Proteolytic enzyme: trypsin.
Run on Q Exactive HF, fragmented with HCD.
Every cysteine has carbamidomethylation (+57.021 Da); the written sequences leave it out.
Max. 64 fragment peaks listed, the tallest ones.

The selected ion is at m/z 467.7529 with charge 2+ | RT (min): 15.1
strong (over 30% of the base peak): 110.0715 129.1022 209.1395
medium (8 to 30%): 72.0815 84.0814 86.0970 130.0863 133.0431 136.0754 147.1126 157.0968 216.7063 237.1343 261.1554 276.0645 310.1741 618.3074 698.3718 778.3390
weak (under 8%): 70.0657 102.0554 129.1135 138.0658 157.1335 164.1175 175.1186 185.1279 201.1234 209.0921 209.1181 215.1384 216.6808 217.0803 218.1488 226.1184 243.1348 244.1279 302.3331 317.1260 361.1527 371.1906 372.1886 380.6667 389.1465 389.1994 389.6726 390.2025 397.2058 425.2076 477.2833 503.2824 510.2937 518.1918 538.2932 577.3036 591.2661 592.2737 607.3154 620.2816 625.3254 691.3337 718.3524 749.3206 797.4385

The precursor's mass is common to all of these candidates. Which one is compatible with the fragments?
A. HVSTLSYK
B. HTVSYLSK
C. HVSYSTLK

Answer: A
Matched b and y ions per candidate: 10 for A, 4 for B and 4 for C.

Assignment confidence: 99%
Interpreted peaks: 147.1126 [y1], 310.1741 [y2], 397.2058 [y3], 510.2937 [y4], 698.3718 [y6], 797.4385 [y7], 237.1343 [b2], 425.2076 [b4], 538.2932 [b5], 625.3254 [b6], 129.1022 [y1-H2O], 130.0863 [y1-NH3], 607.3154 [b6-H2O], 209.1395 [a2], 201.1234 [int(LS)], 215.1384 [int(TL)], 389.1994 [int(STLS)], 72.0815 [imm. V], 84.0814 [imm. K-NH3], 86.0970 [imm. L/I], 110.0715 [imm. H], 136.0754 [imm. Y]
Probable second peptide in the scan: GVCDIENK [z=2] - 157.0968 [b2], 261.1554 [y2], 317.1260 [b3], 503.2824 [y4], 618.3074 [y5], 778.3390 [y6]